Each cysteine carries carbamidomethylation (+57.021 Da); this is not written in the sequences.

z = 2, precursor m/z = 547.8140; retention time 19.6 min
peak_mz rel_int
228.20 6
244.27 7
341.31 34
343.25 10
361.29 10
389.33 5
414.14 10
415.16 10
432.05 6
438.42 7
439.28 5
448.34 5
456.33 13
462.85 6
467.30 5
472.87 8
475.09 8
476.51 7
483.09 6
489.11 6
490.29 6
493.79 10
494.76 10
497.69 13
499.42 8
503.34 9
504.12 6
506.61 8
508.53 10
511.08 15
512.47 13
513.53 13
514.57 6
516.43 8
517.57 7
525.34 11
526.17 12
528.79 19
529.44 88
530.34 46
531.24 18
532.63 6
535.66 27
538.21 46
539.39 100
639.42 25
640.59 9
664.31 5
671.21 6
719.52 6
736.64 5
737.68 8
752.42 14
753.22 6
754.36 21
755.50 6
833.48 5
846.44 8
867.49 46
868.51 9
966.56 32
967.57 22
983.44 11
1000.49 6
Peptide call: KVDLSPNPPK (near certain, 99%)
Calculated monoisotopic mass: 1093.6132 Da
Precursor error: +0.3 ppm
Explained intensity: 29%
Bonds covered: 6 of 9
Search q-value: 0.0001
Order not shown by the fragments: S5-N7, P9-K10
Ion assignments: y2 at 244.27, y3 at 341.31, y6 at 639.42, y7 at 752.42, y8 at 867.49, y9 at 966.56, b2 at 228.20, b3 at 343.25, b4 at 456.33, b7 at 754.36, b5-H2O at 525.34, b8-H2O at 833.48, y6 13C at 640.59, y7 13C at 753.22, b7 13C at 755.50, y8 13C at 868.51, y9 13C at 967.57

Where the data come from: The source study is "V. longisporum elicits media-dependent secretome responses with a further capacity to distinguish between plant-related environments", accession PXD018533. The sample derives from Verticillium longisporum. Sample conditions: strain: Vl43; material: culture supernatant (exoproteome); medium: simulated xylem medium; time: 4 days in test medium after 4 days pre-culture. The proteins had been digested by trypsin. The instrument in this experiment was LTQ Orbitrap Velos; ions were fragmented by CID. Low-resolution MS/MS; allow 0.5 m/z on fragment masses.